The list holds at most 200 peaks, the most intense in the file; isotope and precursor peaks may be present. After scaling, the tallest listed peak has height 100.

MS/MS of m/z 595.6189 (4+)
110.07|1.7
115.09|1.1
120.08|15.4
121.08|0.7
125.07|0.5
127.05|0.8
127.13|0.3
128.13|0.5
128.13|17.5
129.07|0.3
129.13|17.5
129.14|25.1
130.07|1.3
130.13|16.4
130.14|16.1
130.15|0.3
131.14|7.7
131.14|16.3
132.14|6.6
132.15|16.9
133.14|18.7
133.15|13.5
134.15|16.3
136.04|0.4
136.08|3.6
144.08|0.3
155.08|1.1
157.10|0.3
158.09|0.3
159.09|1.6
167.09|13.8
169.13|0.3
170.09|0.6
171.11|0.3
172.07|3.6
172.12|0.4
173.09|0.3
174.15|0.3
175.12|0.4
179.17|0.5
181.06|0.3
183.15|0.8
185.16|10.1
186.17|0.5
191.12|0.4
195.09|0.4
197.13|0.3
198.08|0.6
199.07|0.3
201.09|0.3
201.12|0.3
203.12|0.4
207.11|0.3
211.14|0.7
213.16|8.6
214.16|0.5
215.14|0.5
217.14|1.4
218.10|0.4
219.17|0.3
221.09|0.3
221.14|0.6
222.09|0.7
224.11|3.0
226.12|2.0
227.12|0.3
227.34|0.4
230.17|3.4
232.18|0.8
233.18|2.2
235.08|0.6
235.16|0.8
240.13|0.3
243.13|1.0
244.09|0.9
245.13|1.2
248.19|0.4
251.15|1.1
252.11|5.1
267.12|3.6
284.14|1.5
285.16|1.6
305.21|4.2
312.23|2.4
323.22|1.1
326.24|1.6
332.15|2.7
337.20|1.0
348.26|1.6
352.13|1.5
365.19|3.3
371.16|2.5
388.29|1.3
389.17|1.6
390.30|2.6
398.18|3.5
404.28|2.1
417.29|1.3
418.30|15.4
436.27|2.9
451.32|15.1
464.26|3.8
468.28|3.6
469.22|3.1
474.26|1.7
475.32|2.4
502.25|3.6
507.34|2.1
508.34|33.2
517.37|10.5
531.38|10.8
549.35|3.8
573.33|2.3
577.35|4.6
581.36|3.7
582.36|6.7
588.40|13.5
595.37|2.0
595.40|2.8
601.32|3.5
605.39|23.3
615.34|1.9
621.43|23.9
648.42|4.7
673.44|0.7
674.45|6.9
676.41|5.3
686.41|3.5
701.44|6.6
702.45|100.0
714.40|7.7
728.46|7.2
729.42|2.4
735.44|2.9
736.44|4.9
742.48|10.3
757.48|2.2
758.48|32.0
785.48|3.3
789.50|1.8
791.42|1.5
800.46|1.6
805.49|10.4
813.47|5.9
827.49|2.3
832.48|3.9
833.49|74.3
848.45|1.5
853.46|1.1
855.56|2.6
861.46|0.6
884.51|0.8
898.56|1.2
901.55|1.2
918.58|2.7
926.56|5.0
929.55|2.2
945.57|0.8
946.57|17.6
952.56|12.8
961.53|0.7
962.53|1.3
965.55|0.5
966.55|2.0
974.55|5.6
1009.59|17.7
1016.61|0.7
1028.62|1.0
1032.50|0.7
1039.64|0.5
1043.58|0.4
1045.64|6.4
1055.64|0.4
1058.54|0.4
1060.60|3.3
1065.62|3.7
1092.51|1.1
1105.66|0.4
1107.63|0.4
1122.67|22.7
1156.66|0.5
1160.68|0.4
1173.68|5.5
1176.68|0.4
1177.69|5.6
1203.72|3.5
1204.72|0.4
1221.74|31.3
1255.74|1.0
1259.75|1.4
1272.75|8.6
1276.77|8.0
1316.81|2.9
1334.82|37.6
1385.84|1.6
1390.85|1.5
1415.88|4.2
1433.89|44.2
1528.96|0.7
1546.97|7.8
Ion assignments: 451.32 (y1 +K[+304.2071]) | 508.34 (y2 +G) | 621.43 (y3 +L) | 758.48 (y4 +H) | 952.56 (y5 +H[+57.0215]) | 1009.59 (y6 +G) | 337.20 (y6^3) | 1122.67 (y7 +L) | 1221.74 (y8 +V) | 1334.82 (y9 +I) | 1433.89 (y10 +V) | 1546.97 (y11 +I) | 418.30 (b1 +[+304.2071]-L) | 531.38 (b2 +L) | 588.40 (b3 +G) | 702.45 (b4 +N) | 833.49 (b5 +M) | 946.57 (b6 +I) | 1045.64 (b7 +V) | 468.28 (y5-NH3^2) | 929.55 (b6-NH3) | 1028.62 (b7-NH3) | 390.30 (a1) | 674.45 (a4) | 805.49 (a5) | 918.58 (a6) | 144.08 (internal-GN-CO) | 171.11 (internal-LG) | 172.07 (internal-GN) | 185.16 (internal-IV-CO) | 213.16 (internal-IV) | 217.14 (internal-MI-CO) | 224.11 (internal-GH[+57.0215]-CO) | 245.13 (internal-MI) | 251.15 (internal-HL) | 252.11 (internal-GH[+57.0215]) | 285.16 (internal-LGN) | 312.23 (internal-VIV) | 326.24 (internal-IVI) | 332.15 (internal-H[+57.0215]H) | 365.19 (internal-LGH[+57.0215]) | 389.17 (internal-GH[+57.0215]H) | 464.26 (internal-VLGH[+57.0215]) | 502.25 (internal-LGH[+57.0215]H) | 110.07 (immonium H) | 305.21 (tag ion) | 127.13 (reporter) | 128.13 (reporter) | 128.13 (reporter) | 129.13 (reporter) | 129.14 (reporter) | 130.13 (reporter) | 130.14 (reporter) | 130.15 (reporter) | 131.14 (reporter) | 131.14 (reporter) | 132.14 (reporter) | 132.15 (reporter) | 133.14 (reporter) | 133.15 (reporter) | 134.15 (reporter) | 186.17 (internal-IV-CO 13C) | 214.16 (internal-IV 13C)
Best candidate: [+304.2071]-LLGNMIVIVLGH[+57.0215]HLGK[+304.2071]
P(correct): 0.85
Competing matches: none found
Mods: a TMTpro tag on the N-terminus, carbamidomethylation on H12 and a TMTpro tag on K16; Chemical formula: C97[13C]14H189N25[15N]4O25S; Calculated monoisotopic mass: 2378.4481 Da; Mass error: -0.7 ppm; Explained intensity: 71%; Observed mass: 2378.446 Da; Order taken from the database: none

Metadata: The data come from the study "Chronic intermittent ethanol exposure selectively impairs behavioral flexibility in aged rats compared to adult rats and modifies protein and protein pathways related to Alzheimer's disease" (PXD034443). The sample was obtained from Rattus norvegicus. Recorded for this sample: material: hippocampus; time: aged (70 weeks old at start); tmt mix: ethanol gavage and water gavage rats; fraction: 19. The protease used was trypsin. Which instrument? Q Exactive HF.